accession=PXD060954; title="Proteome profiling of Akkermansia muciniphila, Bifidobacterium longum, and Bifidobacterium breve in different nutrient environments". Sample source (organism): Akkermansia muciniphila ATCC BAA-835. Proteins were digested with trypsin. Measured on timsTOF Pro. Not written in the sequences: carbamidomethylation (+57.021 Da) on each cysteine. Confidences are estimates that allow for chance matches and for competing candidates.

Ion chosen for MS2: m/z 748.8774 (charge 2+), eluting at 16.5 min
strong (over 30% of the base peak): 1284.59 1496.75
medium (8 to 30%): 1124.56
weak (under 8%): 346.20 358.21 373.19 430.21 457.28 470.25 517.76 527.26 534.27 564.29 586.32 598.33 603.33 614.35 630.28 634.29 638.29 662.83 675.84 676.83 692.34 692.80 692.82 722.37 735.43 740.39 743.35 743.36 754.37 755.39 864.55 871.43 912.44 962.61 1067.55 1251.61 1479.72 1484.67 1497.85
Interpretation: LVCGPVQICWHK (prob. 0.99)
Modified residues: only the fixed ones; Calculated mass: 1495.7428 Da; Mass error: -1.7 ppm; Cleavages seen: 9 of 11; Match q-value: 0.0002; Protein's organism: Akkermansia muciniphila; Cleavage: one end was not made by the enzyme
Assignments: 373.19 -> b3 | 430.21 -> b4 | 470.25 -> y3 | 527.26 -> b5 | 534.27 -> y8²⁺ | 630.28 -> y4 | 634.29 -> y10-NH3²⁺ | 692.34 -> y11²⁺ | 743.36 -> y5 | 871.43 -> y6 | 1067.55 -> y8 | 1124.56 -> y9 | 1284.59 -> y10 | 1496.75 -> precursor